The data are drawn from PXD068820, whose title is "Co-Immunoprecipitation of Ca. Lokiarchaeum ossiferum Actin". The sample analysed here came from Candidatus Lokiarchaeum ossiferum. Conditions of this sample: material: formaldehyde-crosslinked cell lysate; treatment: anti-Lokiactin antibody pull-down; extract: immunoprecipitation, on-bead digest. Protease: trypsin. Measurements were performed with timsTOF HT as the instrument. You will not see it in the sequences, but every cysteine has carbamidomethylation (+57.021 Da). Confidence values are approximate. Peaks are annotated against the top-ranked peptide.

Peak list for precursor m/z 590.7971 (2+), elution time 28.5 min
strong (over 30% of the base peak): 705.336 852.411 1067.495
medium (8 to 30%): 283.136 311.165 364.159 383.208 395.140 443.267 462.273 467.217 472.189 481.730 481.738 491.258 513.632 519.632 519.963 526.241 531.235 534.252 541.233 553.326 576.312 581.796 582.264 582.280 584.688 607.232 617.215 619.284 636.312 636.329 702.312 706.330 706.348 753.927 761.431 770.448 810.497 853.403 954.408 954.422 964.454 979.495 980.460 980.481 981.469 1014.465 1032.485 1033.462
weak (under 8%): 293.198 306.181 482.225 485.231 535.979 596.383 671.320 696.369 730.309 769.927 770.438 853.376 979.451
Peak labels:
705.336 → y6
852.411 → y7
980.460 → y8
1067.495 → y9
534.252 → y9^2
443.267 → y4-H2O
481.730 → y8-H2O^2
482.225 → y8-NH3^2
702.312 → b6-H2O
581.796 → p-H2O^2
582.280 → p-NH3^2
981.469 → y8 isotope
Proposed peptide: ISQFEDNISK (probable)
Calculated monoisotopic mass: 1179.5772 Da | Precursor mass error: +2.1 ppm | Explained intensity: 36% | Cleavages seen: 4 of 9 | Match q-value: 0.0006 | Source protein: ubiquitinyl hydrolase 1 (NEF87_002850, A0ABY6HT25) | Protein's organism: Candidatus Lokiarchaeum | Neutral mass: 1179.580 Da | Order not fixed by the main ion series: E5-K10